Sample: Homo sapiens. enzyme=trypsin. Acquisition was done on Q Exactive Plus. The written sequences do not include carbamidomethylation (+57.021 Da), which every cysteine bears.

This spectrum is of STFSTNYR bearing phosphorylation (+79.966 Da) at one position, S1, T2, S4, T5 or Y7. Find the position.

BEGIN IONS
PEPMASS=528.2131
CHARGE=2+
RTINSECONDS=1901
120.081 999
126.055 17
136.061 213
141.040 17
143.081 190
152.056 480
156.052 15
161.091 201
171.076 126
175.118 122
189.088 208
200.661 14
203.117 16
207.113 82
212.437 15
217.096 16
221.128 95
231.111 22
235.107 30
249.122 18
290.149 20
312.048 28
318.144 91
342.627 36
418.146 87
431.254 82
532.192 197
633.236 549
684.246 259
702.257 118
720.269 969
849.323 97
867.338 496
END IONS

Site: Y7. Peptide: STFSTNY(+79.97)R. With the modification on Y7 there is a fit to y2 at 418.146 and y3 at 532.192; with it on T5 there is not. ion(s): y2 at 418.146, y3 at 532.192 and y4 at 633.236 | fits: Y7 | does not fit: S4. y4 at 633.236, y5 at 720.269 and y6 at 867.338 will fit Y7 but will not fit T2.

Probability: 99%
Marked peaks: Imm-F 120.081, y5 720.269, y4 633.236, y6 867.338, b2 189.088, a2 161.091, y3 532.192, b2-H2O 171.076, y1 175.118, y5-H2O 702.257, y6-H2O 849.323, int. TF-CO 221.128, b3-H2O 318.144, y2 418.146, int. FS-CO 207.113, int. FS 235.107, int. TF-H2O 231.111, int. TF 249.122, int. FS-H2O 217.096